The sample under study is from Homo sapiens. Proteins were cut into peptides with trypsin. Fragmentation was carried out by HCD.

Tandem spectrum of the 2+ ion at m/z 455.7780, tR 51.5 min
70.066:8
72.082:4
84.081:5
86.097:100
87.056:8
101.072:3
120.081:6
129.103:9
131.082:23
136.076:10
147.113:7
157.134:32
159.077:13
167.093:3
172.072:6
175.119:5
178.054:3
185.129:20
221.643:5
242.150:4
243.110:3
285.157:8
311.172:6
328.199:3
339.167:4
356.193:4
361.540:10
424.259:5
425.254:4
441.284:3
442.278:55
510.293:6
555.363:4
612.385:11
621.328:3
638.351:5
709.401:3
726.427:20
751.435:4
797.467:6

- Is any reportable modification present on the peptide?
  The answer is no.

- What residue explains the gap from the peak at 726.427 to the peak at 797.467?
  The gap is 71.040, which matches alanine (A), residue mass 71.037.

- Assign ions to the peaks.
  Imm-P 70.066
Imm-L/I 86.097
Imm-N 87.056
a2 157.134
internal NG 172.072
y1 175.119
b2 185.129
y4++ 221.643
internal ANG 243.110
internal NGL 285.157
y3-NH3 328.199
b4-NH3 339.167
b4 356.193
y4-NH3 425.254
y4 442.278
y5 555.363
y6 612.385
y7-NH3 709.401
y7 726.427
y8 797.467

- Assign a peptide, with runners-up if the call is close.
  {"LANGLPLGR": 0.99}